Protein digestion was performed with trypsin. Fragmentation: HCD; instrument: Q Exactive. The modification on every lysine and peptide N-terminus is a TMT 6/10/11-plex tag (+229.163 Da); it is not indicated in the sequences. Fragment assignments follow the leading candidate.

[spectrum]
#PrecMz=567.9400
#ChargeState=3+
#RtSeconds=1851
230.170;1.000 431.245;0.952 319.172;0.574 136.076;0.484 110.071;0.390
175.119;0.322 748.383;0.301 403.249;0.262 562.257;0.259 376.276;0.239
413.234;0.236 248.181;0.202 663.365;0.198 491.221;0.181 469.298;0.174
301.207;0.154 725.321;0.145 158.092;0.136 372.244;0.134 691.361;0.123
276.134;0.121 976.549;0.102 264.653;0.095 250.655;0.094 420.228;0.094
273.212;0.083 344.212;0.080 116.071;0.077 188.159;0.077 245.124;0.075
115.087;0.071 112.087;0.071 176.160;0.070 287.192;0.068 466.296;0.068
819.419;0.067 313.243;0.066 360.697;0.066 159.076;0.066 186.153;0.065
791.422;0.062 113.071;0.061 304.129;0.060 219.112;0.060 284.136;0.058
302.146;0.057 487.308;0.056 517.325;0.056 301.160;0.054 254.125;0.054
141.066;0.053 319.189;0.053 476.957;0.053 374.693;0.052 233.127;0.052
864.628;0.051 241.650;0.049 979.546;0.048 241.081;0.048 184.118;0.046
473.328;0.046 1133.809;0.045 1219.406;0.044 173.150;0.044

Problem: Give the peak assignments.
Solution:
y_1: 175.119
y_3: 319.172
y_5: 491.221
y_6: 562.257
y_7: 725.321
b_1: 287.192
b_2: 344.212
b_3: 431.245
b_5: 691.361
b_6: 748.383
b_7: 819.419
y_1-NH3: 158.092
y_2-NH3: 245.124
y_3-H2O: 301.160
y_3-NH3: 302.146
b_3-H2O: 413.234
a_3: 403.249
a_5: 663.365
a_7: 791.422
internal GT-H2O: 141.066
internal GT: 159.076
imm. R-NH3: 112.087
imm. Y: 136.076
cleaved tag: 230.170

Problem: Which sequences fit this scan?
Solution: GGSPYGAGTYAGDGSR (confidence 0.99)

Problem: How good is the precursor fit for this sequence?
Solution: Calculation gives m/z 567.9392, hence an error of +1.4 ppm.

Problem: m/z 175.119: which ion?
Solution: m/z 175.119 is assigned as y_1, that is, the last residue (R), charge 1+.

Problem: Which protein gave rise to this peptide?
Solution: NAD(P)H dehydrogenase (quinone) (KIW84_056967, A0A9D5AM52, Pisum sativum), residues 221 to 236 (shared; other genes: 1).

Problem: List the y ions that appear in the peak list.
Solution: y1, y3, y5, y6 and y7.